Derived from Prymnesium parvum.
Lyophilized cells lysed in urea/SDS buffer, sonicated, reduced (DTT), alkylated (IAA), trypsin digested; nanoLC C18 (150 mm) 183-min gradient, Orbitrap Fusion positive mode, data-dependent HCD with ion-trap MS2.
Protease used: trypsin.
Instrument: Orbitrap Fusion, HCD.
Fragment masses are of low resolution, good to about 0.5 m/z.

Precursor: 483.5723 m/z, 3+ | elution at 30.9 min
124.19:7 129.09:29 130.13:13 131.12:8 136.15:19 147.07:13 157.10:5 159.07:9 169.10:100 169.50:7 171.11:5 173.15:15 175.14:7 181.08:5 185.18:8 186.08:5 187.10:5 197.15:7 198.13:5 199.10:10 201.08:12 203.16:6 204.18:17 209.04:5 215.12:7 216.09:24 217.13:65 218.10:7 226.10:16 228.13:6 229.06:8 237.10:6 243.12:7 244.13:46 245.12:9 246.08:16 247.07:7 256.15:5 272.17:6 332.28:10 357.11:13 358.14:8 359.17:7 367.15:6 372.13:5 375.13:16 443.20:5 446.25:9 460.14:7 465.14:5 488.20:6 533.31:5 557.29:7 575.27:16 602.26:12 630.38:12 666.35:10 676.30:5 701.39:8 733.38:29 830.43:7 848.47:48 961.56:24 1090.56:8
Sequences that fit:
1. LMNEIDGTENKGK: 0.99
Mods: none
Elemental formula: C59H101N17O23S
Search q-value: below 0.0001
Measured neutral mass: 1447.695 Da
Peak annotations:
y1-H2O: 129.09
y1: 147.07
y2-NH3: 187.10
y2: 204.18
a2: 217.13
y6^3: 226.10
y3: 332.28
y7^2: 367.15
y4: 446.25
b4: 488.20
y5-H2O: 557.29
y5: 575.27
y6: 676.30
y7: 733.38
y8-H2O: 830.43
y8: 848.47
y9: 961.56
y10: 1090.56